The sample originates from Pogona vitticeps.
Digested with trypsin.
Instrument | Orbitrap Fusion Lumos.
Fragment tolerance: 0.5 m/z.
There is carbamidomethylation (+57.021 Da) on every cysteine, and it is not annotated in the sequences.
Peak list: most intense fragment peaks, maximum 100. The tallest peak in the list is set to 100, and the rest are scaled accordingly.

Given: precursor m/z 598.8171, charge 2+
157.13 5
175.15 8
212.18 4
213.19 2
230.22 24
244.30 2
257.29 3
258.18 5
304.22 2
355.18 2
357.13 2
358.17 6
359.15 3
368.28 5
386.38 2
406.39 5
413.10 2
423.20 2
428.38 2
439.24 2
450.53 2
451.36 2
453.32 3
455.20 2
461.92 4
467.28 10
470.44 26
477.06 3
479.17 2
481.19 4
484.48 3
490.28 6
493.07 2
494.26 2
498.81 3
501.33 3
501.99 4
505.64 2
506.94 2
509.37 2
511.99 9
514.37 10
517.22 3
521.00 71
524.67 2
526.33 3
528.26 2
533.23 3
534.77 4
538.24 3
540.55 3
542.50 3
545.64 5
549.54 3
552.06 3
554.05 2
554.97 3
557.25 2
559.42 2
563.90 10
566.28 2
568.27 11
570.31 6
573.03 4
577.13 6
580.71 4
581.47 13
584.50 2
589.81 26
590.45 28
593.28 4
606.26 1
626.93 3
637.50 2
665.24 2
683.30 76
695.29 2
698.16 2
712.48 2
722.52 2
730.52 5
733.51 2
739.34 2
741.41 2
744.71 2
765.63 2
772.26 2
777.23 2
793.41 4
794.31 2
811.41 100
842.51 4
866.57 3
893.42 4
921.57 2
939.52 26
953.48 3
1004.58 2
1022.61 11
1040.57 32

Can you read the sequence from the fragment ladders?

The 2+ precursor ion, m/z 598.8171, has neutral mass 1195.620 Da.

Stepping through the y ions from the C-terminus, beginning from water plus a proton (19.018):
y1 175.15: +156.13 = R
y2 304.22: +129.07 = E
y3 467.28: +163.06 = Y
y5 683.30: +216.02 = tentatively D + T, or E + S, order unknown
y6 811.41: +128.11 = K/Q
y7 939.52: +128.11 = K/Q
y8 1040.57: +101.05 = T
The gap from the last y ion to the whole peptide (MH+) is 156.06, which corresponds to tentatively R, or G + V, order unknown

b ladder from the N-terminus, baseline proton = 1.007:
b ion 258.18: +257.17 = tentatively A + W, or C(+57.02) + P, or E + K/Q, or R + T, order unknown
b ion 514.37: +256.19 = tentatively K/Q + K/Q
b ion 730.52: +216.15 = tentatively D + T, or E + S, order unknown
b ion 893.42: +162.90 = Y
b ion 1022.61: +129.19 = E
Between the last b ion and the whole peptide (MH+ - H2O): 156.01 = R

Result: {156.06}T(K/Q)(K/Q){216.15}YER, incomplete where a mass is shown.

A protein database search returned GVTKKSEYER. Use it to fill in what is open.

156.06 Da is GV, whose residues add up to 156.090.
216.15 Da is SE, whose residues add up to 216.075.
Total: 1195.620 Da calculated, 1195.620 Da from the precursor.

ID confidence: 99%
Identified fragments: [(175.15, "y1"), (304.22, "y2"), (467.28, "y3"), (683.30, "y5"), (811.41, "y6"), (939.52, "y7"), (470.44, "y7(2+)"), (1040.57, "y8"), (521.00, "y8(2+)"), (258.18, "b3"), (514.37, "b5"), (730.52, "b7"), (893.42, "b8"), (1022.61, "b9"), (665.24, "y5-18"), (793.41, "y6-18"), (921.57, "y7-18"), (368.28, "b4-18"), (712.48, "b7-18"), (230.22, "a3"), (511.99, "b9(2+) or y8-18(2+)"), (589.81, "precursor-18(2+)"), (794.31, "y6-18 isotope")]